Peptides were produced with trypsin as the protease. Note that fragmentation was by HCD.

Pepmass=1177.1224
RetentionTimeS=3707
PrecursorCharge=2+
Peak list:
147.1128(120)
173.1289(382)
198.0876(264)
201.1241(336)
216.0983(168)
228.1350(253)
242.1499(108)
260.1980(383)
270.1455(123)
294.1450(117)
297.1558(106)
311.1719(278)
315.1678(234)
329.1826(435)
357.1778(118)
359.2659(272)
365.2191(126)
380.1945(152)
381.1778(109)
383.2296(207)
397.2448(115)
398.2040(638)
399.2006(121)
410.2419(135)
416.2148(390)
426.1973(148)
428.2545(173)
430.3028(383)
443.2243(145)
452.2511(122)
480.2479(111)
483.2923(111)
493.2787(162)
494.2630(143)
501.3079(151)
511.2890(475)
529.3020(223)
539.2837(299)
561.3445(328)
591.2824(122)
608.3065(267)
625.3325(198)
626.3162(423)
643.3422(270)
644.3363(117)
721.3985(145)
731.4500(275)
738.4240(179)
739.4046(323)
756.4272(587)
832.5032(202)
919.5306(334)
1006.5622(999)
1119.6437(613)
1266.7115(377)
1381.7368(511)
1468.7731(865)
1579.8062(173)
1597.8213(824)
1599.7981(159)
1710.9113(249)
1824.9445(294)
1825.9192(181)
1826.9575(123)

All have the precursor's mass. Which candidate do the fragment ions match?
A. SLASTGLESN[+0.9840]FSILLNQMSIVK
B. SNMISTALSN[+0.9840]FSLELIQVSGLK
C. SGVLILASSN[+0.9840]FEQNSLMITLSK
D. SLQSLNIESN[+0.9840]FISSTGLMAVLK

D
Matched ions (b and y): 3 for A, 2 for B, 2 for C and 22 for D.

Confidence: near certain
Annotation: 1006.56 [y_10] | 1468.77 [y_14] | 1597.82 [y_15] | 398.20 [b_4-H2O] | 1119.64 [y_11] | 756.43 [b_7] | 1381.74 [y_13] | 511.29 [b_5-H2O] | 329.18 [b_3] | 626.32 [b_6-NH3] | 416.21 [b_4] | 430.30 [y_4] | 260.20 [y_2] | 173.13 [a_2] | 1266.71 [y_12] | 201.12 [b_2] | 919.53 [y_9] | 561.34 [y_5] | 739.40 [b_7-NH3] | 1824.94 [y_17] | 311.17 [b_3-H2O] | 731.45 [y_7] | 359.27 [y_3] | 643.34 [b_6] | 198.09 [int QS-H2O] | 228.14 [int LN] | 1710.91 [y_16] | 315.17 [int SLN] | 529.30 [b_5] | 832.50 [y_8] | 625.33 [b_6-H2O] | 1579.81 [y_15-H2O] | 428.25 [int SLNI] | 216.10 [int QS] | 501.31 [a_5] | 443.22 [int QSLN] | 147.11 [y_1] | 357.18 [int NIE] | 242.15 [int LQ] | 297.16 [int SLN-H2O]